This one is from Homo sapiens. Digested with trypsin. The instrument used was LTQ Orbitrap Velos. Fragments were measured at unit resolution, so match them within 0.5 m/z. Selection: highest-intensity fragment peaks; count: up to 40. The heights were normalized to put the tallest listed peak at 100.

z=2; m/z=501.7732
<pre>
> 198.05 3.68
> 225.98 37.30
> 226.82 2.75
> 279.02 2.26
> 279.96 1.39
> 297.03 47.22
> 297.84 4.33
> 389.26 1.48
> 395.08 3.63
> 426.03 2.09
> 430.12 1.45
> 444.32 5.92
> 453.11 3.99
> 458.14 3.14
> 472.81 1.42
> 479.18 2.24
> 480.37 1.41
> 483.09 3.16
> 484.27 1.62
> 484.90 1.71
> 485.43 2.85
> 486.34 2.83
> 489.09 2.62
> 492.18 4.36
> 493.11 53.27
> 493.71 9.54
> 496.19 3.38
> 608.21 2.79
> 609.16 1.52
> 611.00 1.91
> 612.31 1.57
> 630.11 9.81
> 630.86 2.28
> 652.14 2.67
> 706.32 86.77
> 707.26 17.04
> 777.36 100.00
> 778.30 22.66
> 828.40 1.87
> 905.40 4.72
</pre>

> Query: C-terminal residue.
Arginine, i.e. R.

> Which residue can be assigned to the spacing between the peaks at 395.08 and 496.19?
Difference 101.11, in line with threonine (T) (residue mass 101.05).

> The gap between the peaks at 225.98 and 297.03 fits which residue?
The match is alanine (A): gap 71.05, residue mass 71.04.

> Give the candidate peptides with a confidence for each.
PQAPITGYR
Match probability: 90%
Close rivals: KPAMTTPTR (confidence 5%)

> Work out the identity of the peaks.
  198.05 a2
  225.98 b2
  279.02 b3-H2O
  297.03 b3
  395.08 y3
  453.11 y8 2+
  489.09 b5-H2O
  493.11 precursor-H2O 2+
  493.71 precursor-NH3 2+
  496.19 y4
  608.21 b6
  706.32 y6
  707.26 y6 13C
  777.36 y7
  778.30 y7 13C
  828.40 b8
  905.40 y8

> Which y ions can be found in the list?
y3, y4, y6, y7 and y8.